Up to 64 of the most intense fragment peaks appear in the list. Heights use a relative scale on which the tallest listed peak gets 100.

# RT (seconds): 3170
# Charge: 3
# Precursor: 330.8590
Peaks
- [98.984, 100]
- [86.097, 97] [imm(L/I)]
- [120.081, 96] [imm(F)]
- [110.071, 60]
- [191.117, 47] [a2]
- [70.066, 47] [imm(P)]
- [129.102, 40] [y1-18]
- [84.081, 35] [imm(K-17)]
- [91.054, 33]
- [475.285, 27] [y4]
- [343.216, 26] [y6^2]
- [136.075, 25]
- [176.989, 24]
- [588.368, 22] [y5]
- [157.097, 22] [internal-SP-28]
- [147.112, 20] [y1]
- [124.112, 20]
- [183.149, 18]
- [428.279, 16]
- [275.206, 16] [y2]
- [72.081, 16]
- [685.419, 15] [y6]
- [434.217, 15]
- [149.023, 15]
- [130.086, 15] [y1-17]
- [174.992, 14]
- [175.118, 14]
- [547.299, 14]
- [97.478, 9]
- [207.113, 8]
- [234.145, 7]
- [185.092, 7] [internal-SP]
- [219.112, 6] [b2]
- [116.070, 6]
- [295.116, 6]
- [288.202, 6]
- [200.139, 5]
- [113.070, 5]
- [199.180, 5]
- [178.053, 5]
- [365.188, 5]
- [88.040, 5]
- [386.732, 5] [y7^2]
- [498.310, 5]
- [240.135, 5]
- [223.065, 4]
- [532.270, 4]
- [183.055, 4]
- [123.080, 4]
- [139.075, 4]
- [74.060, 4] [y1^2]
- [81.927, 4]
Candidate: AFSPLAEKK
Estimated probability: 0.99
Modified residues: none; Formula: C46H75N11O13; Bond coverage: 6 of 8; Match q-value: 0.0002; Species: Saccharomyces cerevisiae; Neutral mass: 989.555 Da; Residues the ladder does not order: A1-F2, A6-E7

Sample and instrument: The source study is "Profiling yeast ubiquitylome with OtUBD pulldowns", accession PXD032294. The biological source of the sample is Saccharomyces cerevisiae. Sample conditions: material: whole cell lysate, affinity pulldown eluate; medium: YPD; time: mid-exponential phase. Proteolysis was carried out with trypsin. Note that the instrument was Q Exactive.